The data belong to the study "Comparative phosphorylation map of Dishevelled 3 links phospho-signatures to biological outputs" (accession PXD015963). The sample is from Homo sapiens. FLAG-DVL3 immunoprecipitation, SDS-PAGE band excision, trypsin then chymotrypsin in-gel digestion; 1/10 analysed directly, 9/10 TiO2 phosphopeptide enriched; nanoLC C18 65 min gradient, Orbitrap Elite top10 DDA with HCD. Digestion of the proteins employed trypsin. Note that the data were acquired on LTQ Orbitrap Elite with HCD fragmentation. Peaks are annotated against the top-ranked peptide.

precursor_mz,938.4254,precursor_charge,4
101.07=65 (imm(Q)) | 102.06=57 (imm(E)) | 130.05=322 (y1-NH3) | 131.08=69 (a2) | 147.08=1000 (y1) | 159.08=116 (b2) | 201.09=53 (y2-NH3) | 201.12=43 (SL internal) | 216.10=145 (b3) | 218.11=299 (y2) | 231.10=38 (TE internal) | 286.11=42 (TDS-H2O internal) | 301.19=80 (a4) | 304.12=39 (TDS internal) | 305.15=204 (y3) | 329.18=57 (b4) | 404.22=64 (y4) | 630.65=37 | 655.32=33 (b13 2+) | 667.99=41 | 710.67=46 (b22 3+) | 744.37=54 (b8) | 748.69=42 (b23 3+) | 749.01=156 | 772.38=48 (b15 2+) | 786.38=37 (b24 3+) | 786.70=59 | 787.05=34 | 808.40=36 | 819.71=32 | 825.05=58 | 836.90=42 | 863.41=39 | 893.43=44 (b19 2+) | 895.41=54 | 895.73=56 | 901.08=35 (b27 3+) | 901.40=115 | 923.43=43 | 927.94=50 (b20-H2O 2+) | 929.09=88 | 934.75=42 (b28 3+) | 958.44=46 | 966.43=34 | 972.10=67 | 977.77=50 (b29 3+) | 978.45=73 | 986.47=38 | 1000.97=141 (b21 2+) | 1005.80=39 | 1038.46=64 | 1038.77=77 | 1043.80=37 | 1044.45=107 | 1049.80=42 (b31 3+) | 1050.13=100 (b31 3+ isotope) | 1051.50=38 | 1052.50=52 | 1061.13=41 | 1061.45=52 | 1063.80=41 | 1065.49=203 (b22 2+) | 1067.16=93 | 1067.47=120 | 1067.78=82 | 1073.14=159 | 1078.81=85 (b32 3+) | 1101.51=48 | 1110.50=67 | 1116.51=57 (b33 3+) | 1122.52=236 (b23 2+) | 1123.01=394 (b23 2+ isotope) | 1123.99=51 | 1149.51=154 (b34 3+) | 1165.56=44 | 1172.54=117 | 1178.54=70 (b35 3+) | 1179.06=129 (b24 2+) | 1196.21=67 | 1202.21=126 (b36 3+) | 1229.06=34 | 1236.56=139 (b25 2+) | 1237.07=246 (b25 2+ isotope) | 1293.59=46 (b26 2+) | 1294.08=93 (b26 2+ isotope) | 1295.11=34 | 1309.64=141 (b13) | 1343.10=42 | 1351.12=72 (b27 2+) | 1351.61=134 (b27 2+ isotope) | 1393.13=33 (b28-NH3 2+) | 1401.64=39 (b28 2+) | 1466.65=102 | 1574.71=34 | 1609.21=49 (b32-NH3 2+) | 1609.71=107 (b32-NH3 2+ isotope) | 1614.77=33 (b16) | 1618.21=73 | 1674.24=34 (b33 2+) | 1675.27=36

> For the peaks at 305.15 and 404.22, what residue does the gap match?
Here the gap is 99.07, a match for valine (V) with its residue mass of 99.07.

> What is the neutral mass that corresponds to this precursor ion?
3749.672 Da, which is the difference m/z − 1.00728 multiplied by 4.

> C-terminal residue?
Glutamine (Q).

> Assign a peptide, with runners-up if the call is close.
TGGIGDSRPPSFHPHAGGGSQENLDNDTETDSLVSAQ
Confidence: firm, 99%
Next best: none in contention

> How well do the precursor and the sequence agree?
The deviation from the calculated m/z of 938.4270 is -1.7 ppm.

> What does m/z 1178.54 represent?
m/z 1178.54 is b35 3+: the first 35 residues (TGGIGDSRPPSFHPHAGGGSQENLDNDTETDSLVS), charge 3+.

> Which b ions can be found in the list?
b2, b3, b4, b8, b13, b15, b16, b19, b21, b22, b23, b24, b25, b26, b27, b28, b29, b31, b32, b33, b34, b35 and b36.